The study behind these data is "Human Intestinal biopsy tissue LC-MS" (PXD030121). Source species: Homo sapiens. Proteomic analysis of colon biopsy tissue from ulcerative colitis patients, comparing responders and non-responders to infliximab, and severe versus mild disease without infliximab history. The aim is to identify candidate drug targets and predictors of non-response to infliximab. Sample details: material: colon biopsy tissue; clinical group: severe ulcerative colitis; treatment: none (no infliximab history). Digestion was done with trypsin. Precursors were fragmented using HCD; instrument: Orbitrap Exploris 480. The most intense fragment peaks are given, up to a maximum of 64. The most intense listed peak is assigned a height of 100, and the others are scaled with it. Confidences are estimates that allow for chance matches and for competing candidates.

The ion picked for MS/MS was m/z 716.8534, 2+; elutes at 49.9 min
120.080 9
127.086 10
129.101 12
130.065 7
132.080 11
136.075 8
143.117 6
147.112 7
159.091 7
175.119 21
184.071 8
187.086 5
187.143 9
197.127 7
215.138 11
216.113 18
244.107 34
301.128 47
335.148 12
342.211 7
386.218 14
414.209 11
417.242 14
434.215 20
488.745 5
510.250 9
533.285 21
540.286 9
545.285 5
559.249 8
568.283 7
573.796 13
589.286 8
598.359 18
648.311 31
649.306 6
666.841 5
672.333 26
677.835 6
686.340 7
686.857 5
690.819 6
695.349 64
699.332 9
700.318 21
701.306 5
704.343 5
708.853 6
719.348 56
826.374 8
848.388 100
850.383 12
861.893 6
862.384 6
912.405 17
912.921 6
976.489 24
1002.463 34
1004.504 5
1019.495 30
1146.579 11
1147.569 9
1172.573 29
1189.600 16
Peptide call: GWGLK[Carbamyl]EADVVC[Carbamidomethyl]R
Conf.: highly likely
Modified residues: carbamylation on K5 and carbamidomethylation on C11
Formula: C61H97N19O19S
Calculated monoisotopic mass: 1431.6929 Da
Error: -0.4 ppm
Matched intensity: 53%
Precursor neutral mass: 1431.692 Da
Residues the ladder does not order: G1-W2
Ions assigned:
- y7, 848.388
- y6, 719.348
- b3, 301.128
- y8-17, 1002.463
- b2, 244.107
- y5, 648.311
- y8, 1019.495
- y10-17, 1172.573
- y1, 175.119
- y4, 533.285
- y3, 434.215
- a2, 216.113
- y10, 1189.600
- a4, 386.218
- y2, 335.148
- b4, 414.209
- y8^2+, 510.250
- imm(W), 159.091
- int GLK[Carbamyl], 342.211
- b5-17, 568.283